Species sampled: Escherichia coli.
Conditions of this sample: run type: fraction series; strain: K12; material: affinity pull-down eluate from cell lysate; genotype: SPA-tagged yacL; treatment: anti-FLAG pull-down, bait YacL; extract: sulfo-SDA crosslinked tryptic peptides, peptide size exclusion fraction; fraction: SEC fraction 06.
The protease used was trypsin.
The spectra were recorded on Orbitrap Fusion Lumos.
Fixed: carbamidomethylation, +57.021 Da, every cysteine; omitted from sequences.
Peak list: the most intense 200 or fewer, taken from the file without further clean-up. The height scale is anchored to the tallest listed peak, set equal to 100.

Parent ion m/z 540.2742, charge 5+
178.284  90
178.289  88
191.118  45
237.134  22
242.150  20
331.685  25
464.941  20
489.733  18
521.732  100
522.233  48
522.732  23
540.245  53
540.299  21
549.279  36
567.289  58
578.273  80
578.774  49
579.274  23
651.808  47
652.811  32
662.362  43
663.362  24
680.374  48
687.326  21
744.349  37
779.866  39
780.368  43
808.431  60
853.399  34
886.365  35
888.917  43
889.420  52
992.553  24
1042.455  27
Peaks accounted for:
m/z 237.134: b2
m/z 242.150: int(IAG)
m/z 331.685: b7-18^2
m/z 489.733: y9-64^2
m/z 521.732: y9^2
m/z 522.233: y9^2 M+1
m/z 522.732: y9^2 M+2
m/z 549.279: b6-18
m/z 567.289: b6
m/z 578.273: y10^2
m/z 578.774: y10^2 M+1
m/z 579.274: y10^2 M+2
m/z 651.808: y11^2
m/z 662.362: b7-18
m/z 663.362: b7-18 M+1
m/z 680.374: b7
m/z 687.326: y12^2
m/z 744.349: y13^2
m/z 779.866: y14^2
m/z 780.368: y14^2 M+1
m/z 808.431: b9
m/z 853.399: y15^2
m/z 886.365: y7
m/z 888.917: y16^2
m/z 889.420: y16^2 M+1
m/z 992.553: b11
m/z 1042.455: y9
Match: VHSAATIAGIAFANAFLGVCHSM(ox)AHK, confident
Mods: oxidation on M23 | Chemical formula: C119H185N35O33S2 | Theoretical neutral mass: 2696.3315 Da | Mass error: +1.1 ppm | Matched intensity: 76% | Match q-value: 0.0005 | Protein: Bifunctional aldehyde-alcohol dehydrogenase AdhE (adhE, P0A9Q8) | Protein positions: 703-728 | Taxon: Escherichia coli | Precursor neutral mass: 2696.335 Da